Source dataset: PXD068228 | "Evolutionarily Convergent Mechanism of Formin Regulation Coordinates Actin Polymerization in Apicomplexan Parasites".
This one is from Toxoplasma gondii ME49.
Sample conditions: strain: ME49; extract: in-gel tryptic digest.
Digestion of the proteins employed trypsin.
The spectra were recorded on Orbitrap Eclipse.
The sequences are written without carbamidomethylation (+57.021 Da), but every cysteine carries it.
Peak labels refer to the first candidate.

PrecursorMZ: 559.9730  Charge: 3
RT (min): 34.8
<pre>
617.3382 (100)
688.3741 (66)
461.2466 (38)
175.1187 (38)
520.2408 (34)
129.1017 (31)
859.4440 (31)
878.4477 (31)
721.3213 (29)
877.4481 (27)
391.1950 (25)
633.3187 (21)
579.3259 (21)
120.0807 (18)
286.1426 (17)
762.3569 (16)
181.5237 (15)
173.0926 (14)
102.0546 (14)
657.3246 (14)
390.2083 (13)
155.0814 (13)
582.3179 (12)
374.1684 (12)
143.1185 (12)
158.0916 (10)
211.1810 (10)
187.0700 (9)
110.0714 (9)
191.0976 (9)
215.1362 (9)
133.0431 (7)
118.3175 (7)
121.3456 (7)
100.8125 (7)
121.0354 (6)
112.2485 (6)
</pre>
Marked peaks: 175.1187: y1, 390.2083: y3, 461.2466: y4, 617.3382: y6, 688.3741: y7, 579.3259: b5, 877.4481: b9, 158.0916: y1-NH3, 859.4440: b9-H2O, 155.0814: int PG, 110.0714: Imm-H
Possible identities:
- LIHQSPGGSLAGVAQSR [90%]
Calculated mass: 1676.8958 Da
Cleavages seen: 7 of 16
Source protein: Glycogen synthase, putative (TGME49_222800, S8FE85)
Taxon: Toxoplasma gondii
Precursor neutral mass: 1676.897 Da